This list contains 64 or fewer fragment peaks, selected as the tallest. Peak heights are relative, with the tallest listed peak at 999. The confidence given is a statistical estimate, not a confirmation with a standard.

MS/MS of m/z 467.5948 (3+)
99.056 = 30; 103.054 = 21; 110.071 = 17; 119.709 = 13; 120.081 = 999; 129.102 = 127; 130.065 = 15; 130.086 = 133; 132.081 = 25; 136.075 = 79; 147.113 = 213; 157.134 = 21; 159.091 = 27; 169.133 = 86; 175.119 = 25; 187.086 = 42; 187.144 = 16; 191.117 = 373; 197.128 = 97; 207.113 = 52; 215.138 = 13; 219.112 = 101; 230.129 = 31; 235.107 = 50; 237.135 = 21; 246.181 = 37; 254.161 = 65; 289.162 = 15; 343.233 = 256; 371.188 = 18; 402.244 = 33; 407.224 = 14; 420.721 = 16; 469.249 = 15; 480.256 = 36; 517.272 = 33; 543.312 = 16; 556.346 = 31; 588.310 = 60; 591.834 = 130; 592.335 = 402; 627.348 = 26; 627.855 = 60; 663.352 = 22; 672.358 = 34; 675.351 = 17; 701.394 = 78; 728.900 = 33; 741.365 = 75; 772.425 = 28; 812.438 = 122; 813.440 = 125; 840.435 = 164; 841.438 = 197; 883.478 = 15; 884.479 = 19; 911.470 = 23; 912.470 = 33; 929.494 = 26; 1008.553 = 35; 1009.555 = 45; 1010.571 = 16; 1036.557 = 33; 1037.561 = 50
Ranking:
* FAPRPEFGGVPVK, probability 99%
PTMs: none | Elemental formula: C67H101N17O16 | Theoretical neutral mass: 1399.7612 Da | Mass error: +1.0 ppm | Intensity explained: 54% | Source protein: Trehalose-phosphatase/glycoside hydrolase (RAM_44495, A0A9R0UDW9) | Organism: Amycolatopsis mediterranei
Labelled peaks: 120.081 (imm(F)) | 129.102 (y1-18) | 130.086 (y1-17) | 147.113 (y1) | 169.133 (int. VP-28) | 191.117 (a2) | 197.128 (int. VP) | 219.112 (b2) | 246.181 (y2) | 254.161 (int. PR) | 343.233 (y3) | 480.256 (int. PRPE) | 543.312 (y10^2) | 556.346 (y6) | 591.834 (y11^2) | 627.348 (y12^2)

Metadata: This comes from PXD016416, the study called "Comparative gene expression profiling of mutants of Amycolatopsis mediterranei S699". The sample derives from Amycolatopsis mediterranei S699. Experimental condition: material: cells. Proteins were subjected to digestion with trypsin. Mass spectrometer: Q Exactive.